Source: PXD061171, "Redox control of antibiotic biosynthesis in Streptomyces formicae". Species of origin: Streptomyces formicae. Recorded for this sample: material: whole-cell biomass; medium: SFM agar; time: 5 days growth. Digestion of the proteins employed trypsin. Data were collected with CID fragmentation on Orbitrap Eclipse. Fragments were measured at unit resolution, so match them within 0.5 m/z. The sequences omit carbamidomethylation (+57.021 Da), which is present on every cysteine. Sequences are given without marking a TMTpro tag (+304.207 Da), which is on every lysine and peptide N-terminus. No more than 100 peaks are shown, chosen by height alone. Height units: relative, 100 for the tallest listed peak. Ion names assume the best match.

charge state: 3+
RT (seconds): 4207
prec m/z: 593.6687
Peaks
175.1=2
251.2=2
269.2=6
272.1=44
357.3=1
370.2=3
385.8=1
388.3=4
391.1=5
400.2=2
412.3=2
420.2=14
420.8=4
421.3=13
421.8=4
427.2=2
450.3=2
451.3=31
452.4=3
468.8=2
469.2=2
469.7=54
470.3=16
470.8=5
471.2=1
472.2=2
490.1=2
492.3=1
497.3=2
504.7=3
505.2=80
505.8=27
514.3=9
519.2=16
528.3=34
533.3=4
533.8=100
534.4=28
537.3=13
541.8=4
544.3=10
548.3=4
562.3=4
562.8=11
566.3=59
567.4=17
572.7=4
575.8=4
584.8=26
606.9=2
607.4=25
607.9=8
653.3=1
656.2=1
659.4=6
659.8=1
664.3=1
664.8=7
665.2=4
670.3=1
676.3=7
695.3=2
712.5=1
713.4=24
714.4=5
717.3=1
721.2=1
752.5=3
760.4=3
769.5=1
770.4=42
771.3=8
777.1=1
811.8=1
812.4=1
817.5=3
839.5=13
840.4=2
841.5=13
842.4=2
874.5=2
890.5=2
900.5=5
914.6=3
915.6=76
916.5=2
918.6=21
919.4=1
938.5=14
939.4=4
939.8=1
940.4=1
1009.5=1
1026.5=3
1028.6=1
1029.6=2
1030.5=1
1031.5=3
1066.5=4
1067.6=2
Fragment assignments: 420.2 -> b6++, 451.3 -> y1, 452.4 -> y1 isotope, 469.7 -> b7++, 505.2 -> b8++, 533.8 -> b9++, 548.3 -> y2-H2O, 566.3 -> y2, 567.4 -> y2 isotope, 607.4 -> b10++, 664.8 -> b11++, 676.3 -> b5, 713.4 -> y3, 714.4 -> y3 isotope, 752.5 -> y4-H2O, 770.4 -> y4, 771.3 -> y4 isotope, 839.5 -> b6, 840.4 -> b6 isotope, 841.5 -> y5, 842.4 -> y5 isotope, 938.5 -> b7, 939.4 -> b7 isotope, 1066.5 -> b9, 1067.6 -> b9 isotope
Possible identities:
- SAGGVYVAGFDK (secure)
PTMs: only the fixed ones
Theoretical neutral mass: 1777.9860 Da
Explained intensity: 52%
Bond coverage: 7 of 11
Source protein: Dimeric protein (KY5_3683c, A0A291QAI4)
Neutral mass: 1777.984 Da
Stretches of unproven order: S1-V5